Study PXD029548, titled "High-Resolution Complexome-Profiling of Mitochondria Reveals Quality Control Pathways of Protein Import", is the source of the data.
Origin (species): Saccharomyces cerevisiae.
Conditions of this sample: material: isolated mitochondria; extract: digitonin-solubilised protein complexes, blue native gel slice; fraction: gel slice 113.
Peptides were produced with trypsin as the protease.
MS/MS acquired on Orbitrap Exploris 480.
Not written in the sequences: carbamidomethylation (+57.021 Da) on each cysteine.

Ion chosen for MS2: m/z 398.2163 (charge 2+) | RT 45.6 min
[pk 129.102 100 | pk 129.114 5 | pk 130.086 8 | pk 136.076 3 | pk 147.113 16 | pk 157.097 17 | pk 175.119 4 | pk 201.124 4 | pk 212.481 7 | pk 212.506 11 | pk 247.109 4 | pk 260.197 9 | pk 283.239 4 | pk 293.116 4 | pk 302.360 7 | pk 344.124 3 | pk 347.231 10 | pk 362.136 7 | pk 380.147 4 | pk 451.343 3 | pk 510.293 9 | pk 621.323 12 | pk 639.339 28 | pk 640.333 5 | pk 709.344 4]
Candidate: GVEYSLK
Estimated confidence: 0.99
Molecular formula: C36H58N8O12
Mass error: +0.8 ppm
Backbone bonds with an ion: 5 of 6
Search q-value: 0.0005
Order not fixed by the main ion series: G1-V2
Explained peaks: 147.113 y1, 260.197 y2, 347.231 y3, 510.293 y4, 639.339 y5, 157.097 b2, 130.086 y1-NH3, 621.323 y5-H2O, 129.102 a2, 201.124 internal SL, 293.116 internal EY, 362.136 internal EYS-H2O, 380.147 internal EYS, 136.076 imm Y